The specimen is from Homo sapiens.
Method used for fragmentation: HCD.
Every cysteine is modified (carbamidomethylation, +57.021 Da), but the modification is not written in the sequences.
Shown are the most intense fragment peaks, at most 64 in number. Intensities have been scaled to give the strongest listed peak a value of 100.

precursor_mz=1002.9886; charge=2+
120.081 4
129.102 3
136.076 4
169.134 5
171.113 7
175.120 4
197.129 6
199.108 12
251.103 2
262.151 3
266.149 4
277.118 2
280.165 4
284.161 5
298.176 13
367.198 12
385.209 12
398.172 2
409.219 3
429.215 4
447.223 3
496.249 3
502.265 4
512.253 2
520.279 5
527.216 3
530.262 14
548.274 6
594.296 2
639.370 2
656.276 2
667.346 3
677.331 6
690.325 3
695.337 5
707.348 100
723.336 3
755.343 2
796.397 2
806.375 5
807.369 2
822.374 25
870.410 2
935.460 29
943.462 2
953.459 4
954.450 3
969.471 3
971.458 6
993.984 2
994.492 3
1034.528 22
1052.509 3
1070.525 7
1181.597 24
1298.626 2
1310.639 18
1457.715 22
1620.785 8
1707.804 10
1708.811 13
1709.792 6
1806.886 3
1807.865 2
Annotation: 175.120 = y1 +R, 262.151 = y2 +S, 409.219 = y3 +F, 496.249 = y4 +S, 707.348 = y6 +PN, 822.374 = y7 +D, 935.460 = y8 +I, 1034.528 = y9 +V, 1181.597 = y10 +F, 1310.639 = y11 +E, 1457.715 = y12 +F, 1620.785 = y13 +Y, 1707.804 = y14 +S, 1806.886 = y15 +V, 199.108 = b2 +TP, 298.176 = b3 +V, 385.209 = b4 +S, 548.274 = b5 +Y, 695.337 = b6 +F, 971.458 = b8 +EF, 1070.525 = b9 +V, 1298.626 = b11 +ID, 690.325 = y6-NH3, 943.462 = y16-H2O++, 280.165 = b3-H2O, 367.198 = b4-H2O, 530.262 = b5-H2O, 677.331 = b6-H2O, 806.375 = b7-H2O, 1052.509 = b9-H2O, 171.113 = a2, 520.279 = a5, 667.346 = a6, 993.984 = prec-H2O++, 169.134 = internal PV-CO, 197.129 = internal PV, 251.103 = internal SY, 266.149 = internal PVS-H2O, 277.118 = internal FE, 284.161 = internal PVS, 398.172 = internal SYF, 447.223 = internal PVSY, 527.216 = internal SYFE, 594.296 = internal PVSYF, 723.336 = internal PVSYFE, 120.081 = F immonium, 136.076 = Y immonium, 994.492 = prec-H2O++ 13C, 1708.811 = y14 13C
Suggested sequence: TPVSYFEFVIDPNSFSR, 0.99
Modifications: none | Monoisotopic mass: 2003.9629 Da | Mass error: -0.1 ppm